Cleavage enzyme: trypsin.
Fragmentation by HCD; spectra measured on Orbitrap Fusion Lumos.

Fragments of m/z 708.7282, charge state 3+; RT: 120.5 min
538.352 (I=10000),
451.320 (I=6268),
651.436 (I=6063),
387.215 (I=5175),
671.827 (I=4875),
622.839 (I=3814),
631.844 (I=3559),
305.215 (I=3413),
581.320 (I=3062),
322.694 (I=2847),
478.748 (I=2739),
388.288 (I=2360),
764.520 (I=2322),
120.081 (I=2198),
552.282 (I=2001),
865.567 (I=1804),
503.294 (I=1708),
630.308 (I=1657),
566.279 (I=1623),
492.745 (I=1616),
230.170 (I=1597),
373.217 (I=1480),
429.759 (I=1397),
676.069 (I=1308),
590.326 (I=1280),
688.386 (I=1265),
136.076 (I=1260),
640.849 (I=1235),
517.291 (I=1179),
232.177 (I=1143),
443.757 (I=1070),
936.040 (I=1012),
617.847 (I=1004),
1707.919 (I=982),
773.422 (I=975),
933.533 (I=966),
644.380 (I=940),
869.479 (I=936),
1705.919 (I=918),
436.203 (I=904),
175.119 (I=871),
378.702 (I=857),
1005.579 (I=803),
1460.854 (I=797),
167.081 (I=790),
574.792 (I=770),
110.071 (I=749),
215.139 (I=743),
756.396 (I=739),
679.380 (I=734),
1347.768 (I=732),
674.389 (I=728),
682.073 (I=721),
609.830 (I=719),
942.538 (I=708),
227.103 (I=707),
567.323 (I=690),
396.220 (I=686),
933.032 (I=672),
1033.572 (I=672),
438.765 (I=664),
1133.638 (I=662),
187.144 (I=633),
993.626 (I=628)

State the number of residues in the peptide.
Its length is 12 residues.

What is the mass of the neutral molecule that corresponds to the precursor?
Take the m/z, subtract 1.00728, multiply what remains by 3, and you get 2123.163 Da.

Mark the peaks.
451.320 y1+ +K(tmtpro), 538.352 y2+ +S, 651.436 y3+ +I, 764.520 y4+ +L, 865.567 y5+ +T, 993.626 y6+ +Q, 436.203 b4++, 492.745 b5++ +L, 566.279 b6++ +F, 630.308 b7++ +Q, 644.380 b3-H3PO4+, 322.694 b3-H3PO4++, 773.422 b4-H3PO4+, 387.215 b4-H3PO4++, 443.757 b5-H3PO4++, 1033.572 b6-H3PO4+, 517.291 b6-H3PO4++, 581.320 b7-H3PO4++, 631.844 b8-H3PO4++, 671.827 b8-H2O++, 688.386 b9-H3PO4++, 676.069 precursor-H3PO4+++, 187.144 TL-CO internal, 215.139 TL internal, 120.081 imm(F), 305.215 tag ion

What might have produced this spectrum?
{"(tmtpro)-RNS(ph)ELFQTLISK(tmtpro)": "very high"}

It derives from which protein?
BTB/POZ domain-containing protein KCTD8 (KCTD8, Q6ZWB6), residues 408 to 419.